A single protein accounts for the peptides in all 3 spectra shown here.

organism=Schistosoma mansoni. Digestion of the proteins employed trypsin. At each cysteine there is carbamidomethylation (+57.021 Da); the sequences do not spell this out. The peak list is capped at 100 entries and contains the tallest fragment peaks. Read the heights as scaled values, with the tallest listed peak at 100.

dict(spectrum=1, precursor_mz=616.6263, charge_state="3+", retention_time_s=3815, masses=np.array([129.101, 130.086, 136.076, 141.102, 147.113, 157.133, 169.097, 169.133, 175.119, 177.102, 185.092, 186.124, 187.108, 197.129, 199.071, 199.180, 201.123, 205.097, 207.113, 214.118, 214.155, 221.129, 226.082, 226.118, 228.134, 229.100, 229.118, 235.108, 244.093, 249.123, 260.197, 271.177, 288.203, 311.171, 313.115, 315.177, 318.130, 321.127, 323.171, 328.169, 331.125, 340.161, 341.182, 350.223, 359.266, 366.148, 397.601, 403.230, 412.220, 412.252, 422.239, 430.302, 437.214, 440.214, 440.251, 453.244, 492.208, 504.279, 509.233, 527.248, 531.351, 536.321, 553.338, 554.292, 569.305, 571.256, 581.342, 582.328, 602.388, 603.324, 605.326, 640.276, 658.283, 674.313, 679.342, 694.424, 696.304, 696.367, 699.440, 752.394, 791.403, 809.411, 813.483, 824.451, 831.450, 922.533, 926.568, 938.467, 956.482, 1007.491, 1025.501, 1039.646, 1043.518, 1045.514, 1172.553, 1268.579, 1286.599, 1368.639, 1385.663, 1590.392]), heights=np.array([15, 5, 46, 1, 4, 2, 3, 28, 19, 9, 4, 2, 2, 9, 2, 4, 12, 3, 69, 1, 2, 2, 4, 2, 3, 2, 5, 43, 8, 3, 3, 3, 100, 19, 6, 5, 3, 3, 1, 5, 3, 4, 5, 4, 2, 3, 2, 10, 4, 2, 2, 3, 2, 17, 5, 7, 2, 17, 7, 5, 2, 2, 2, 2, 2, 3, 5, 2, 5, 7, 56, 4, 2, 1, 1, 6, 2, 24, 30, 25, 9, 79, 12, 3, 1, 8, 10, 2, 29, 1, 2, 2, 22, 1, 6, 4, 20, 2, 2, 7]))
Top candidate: AYMPVNESFGFTTDLR [almost certain, 99%]
Identified fragments:
mz,ion
136.076,imm(Y)
169.133,int(PV-CO)
175.119,y1
177.102,int(FG-CO)
186.124,int(VN-CO)
197.129,int(PV)
201.123,int(DL-CO)
205.097,int(FG)
207.113,a2
214.118,int(VN)
221.129,int(FT-CO)
226.082,int(NE-H2O)
229.100,int(MP)
229.118,int(DL)
235.108,b2
244.093,int(NE)
249.123,int(FT)
271.177,y2-NH3
288.203,y2
311.171,int(PVN)
313.115,int(NES-H2O)
318.130,int(TTD)
328.169,int(MPV)
331.125,int(NES)
366.148,b3
403.230,y3
440.214,int(PVNE)
504.279,y4
527.248,int(PVNES)
605.326,y5
674.313,int(PVNESF)
752.394,y6
791.403,y7-H2O
809.411,y7
938.467,y8-H2O
956.482,y8
1025.501,y9-H2O
1043.518,y9
1172.553,y10
1268.579,y11-H2O
1286.599,y11
1368.639,y12-NH3
1385.663,y12

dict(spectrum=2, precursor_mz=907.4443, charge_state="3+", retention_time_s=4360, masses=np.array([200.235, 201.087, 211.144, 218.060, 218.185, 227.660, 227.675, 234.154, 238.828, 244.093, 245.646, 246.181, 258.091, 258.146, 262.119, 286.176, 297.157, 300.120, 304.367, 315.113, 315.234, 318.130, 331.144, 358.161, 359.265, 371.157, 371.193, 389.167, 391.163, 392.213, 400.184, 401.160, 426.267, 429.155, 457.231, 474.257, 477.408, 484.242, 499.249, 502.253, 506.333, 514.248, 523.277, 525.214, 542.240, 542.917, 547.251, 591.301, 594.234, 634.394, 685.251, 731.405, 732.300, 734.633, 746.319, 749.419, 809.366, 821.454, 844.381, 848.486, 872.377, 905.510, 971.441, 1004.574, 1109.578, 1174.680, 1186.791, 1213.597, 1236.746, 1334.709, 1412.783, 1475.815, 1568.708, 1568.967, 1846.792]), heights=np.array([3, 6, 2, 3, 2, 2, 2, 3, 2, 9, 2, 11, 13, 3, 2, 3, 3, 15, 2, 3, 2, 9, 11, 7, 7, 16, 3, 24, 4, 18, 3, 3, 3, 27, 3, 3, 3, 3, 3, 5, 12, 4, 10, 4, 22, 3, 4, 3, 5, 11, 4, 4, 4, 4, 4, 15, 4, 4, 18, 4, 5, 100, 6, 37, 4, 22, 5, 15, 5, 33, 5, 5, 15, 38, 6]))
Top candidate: STEAIEDVPCGNICGLVGVDQFIVK [almost certain, 99%]
Identified fragments:
mz,ion
201.087,int(EA)
218.060,int(CG)
244.093,int(DQ)
246.181,y2
258.091,int(PC)
300.120,b3-H2O
315.113,int(PCG)
318.130,b3
331.144,int(ICG)
358.161,int(IED)
359.265,y3
371.157,b4-H2O
371.193,int(VGVD)
389.167,b4
391.163,int(DQF)
400.184,int(GVDQ)
429.155,int(PCGN)
457.231,int(IEDV)
474.257,a5
484.242,b5-H2O
502.253,b5
506.333,y4
542.240,int(PCGNI)
634.394,y5
731.405,y6-H2O
746.319,b7
749.419,y6
848.486,y7
905.510,y8
1004.574,y9
1174.680,y11
1334.709,y12

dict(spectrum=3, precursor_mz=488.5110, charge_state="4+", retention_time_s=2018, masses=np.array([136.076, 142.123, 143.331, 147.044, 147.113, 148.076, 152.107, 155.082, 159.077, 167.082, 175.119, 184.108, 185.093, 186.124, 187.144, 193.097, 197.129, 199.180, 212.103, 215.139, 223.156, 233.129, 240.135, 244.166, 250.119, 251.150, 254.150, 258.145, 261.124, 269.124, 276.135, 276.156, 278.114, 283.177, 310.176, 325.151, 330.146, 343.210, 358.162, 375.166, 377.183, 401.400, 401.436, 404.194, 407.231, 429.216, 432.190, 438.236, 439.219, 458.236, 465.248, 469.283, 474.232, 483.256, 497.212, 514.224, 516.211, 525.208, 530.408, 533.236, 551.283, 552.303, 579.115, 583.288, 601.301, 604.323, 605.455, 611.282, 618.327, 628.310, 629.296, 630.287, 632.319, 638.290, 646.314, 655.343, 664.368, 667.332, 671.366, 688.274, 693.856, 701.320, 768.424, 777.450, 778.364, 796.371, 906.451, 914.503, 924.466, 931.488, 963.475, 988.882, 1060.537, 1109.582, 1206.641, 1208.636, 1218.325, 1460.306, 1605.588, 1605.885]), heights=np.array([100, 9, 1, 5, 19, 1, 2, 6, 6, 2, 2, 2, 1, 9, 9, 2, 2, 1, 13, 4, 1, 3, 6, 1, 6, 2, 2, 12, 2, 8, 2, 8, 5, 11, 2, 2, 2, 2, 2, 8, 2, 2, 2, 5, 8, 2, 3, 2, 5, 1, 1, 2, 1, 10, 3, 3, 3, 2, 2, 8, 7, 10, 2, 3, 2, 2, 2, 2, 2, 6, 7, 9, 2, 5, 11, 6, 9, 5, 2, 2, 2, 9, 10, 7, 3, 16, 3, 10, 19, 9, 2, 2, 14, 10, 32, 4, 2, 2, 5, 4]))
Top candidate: ITGPNYVPGKKEDLYEK [almost certain, 99%]
Identified fragments:
mz,ion
136.076,imm(Y)
147.113,y1
155.082,int(GP)
159.077,int(TG)
184.108,int(PN-CO)
186.124,int(GK)
187.144,a2
197.129,b2-H2O
212.103,int(PN)
215.139,b2
244.166,a3
250.119,int(NY-CO)
254.150,b3-H2O
258.145,y2-H2O
269.124,int(GPN)
276.156,y2
278.114,int(NY)
283.177,int(PGK)
358.162,int(EDL)
375.166,int(PNY)
377.183,int(NYV)
432.190,int(GPNY)
439.219,y3
465.248,b5-H2O
474.232,int(PNYV)
483.256,b5
552.303,y4
618.327,a6
628.310,b6-H2O
629.296,b6-NH3
646.314,b6
655.343,int(PGKKED)
667.332,y5
778.364,y6-H2O
796.371,y6
906.451,y7-H2O
924.466,y7
1109.582,y9
1206.641,y10
Probable second peptide in the scan: YGDSQHIIGSPYK, 3+, precursor 488.91. Ions: y2 310.176, y3 407.231, y5 551.283, y6 664.368, y7 777.450, y8 914.503

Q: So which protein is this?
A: Tr-type G domain-containing protein (A0A5K4F8X9).

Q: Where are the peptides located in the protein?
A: ITGPNYVPGKKEDLYEK (421-437), STEAIEDVPCGNICGLVGVDQFIVK (449-473), AYMPVNESFGFTTDLR (778-793).

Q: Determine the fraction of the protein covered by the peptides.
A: In residues: 58 of 850, or 7%.